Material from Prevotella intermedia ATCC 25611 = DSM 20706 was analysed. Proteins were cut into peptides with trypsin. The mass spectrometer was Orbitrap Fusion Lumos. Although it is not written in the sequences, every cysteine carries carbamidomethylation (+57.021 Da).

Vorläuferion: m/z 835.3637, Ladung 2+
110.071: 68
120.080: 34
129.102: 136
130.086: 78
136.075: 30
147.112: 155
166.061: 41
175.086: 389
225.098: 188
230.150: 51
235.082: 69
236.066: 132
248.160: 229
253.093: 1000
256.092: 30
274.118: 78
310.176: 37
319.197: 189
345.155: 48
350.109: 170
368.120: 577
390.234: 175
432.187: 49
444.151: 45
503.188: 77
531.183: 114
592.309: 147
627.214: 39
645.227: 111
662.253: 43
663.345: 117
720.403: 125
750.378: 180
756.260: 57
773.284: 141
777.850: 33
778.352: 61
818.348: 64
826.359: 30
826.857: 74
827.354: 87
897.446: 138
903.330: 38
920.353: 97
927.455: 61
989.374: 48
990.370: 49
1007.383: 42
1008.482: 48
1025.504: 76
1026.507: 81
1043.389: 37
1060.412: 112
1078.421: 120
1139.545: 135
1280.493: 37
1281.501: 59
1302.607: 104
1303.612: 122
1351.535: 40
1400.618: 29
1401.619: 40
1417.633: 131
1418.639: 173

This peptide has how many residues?
14 residues in total.

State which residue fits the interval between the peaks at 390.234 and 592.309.
A difference of 202.075 is observed; it matches tryptophan (W) with oxidation, residue mass 202.074.

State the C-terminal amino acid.
Lysine, i.e. K.

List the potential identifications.
DHDYNQFSAW[Oxidation]AATK
Est. probability: 90%

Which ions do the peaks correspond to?
ion	m/z
b2	253.09
b3	368.12
y2	248.16
y3	319.20
a2	225.10
y7	750.38
y4	390.23
y12 13C	1418.64
b3-H2O	350.11
y1	147.11
y5	592.31
b6	773.28
y8	897.45
y1-H2O	129.10
y10	1139.55
y12	1417.63
y11 13C	1303.61
b9	1078.42
y6	663.35
b4	531.18
b9-H2O	1060.41
b5	645.23
y11	1302.61
b7	920.35
p-NH3++ 13C	827.35
y9 13C	1026.51
y1-NH3	130.09
internal-AW[Oxidation]	274.12
a4	503.19
y9	1025.50
p-NH3++	826.86
b2-H2O	235.08
imm H	110.07
y13++ 13C	778.35
b6-NH3	756.26
y2-H2O	230.15
internal-SAW[Oxidation]A	432.19
b8-H2O 13C	990.37
y9-NH3	1008.48
b8-H2O	989.37
internal-AW[Oxidation]A	345.16
b8	1007.38
b11	1351.54
y12-NH3 13C	1401.62
b5-H2O	627.21
b7-NH3	903.33
b10	1280.49
imm F	120.08
y13++	777.85
imm Y	136.08
p-H2O++	826.36
y12-NH3	1400.62

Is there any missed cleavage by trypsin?
None were missed.

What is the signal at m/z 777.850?
The ion at m/z 777.850 is y13++, corresponding to the last 13 residues (HDYNQFSAWAATK), charge 2+.

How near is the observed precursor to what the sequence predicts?
The theoretical m/z is 835.3657, which gives an error of -2.4 ppm.